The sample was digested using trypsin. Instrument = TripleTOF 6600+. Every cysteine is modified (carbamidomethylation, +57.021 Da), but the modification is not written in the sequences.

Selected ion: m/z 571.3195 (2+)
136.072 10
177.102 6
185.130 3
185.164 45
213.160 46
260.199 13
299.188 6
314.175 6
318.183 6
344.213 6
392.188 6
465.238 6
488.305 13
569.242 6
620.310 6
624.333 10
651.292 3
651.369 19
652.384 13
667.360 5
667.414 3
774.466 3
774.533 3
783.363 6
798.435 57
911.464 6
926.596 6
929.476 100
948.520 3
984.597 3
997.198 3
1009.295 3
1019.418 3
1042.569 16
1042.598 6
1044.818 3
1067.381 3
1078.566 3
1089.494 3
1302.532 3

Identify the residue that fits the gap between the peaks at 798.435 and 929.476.
The two peaks differ by 131.041; this matches methionine (M), residue mass 131.040.

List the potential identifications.
  VLMFYLDLK - 0.99

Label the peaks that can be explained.
929.476 is y7 | 798.435 is y6 | 213.160 is b2 | 185.164 is a2 | 651.369 is y5 | 1042.569 is y8 | 260.199 is y2 | 488.305 is y4 | 465.238 is y7++ | 911.464 is y7-H2O

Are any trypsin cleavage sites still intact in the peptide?
None.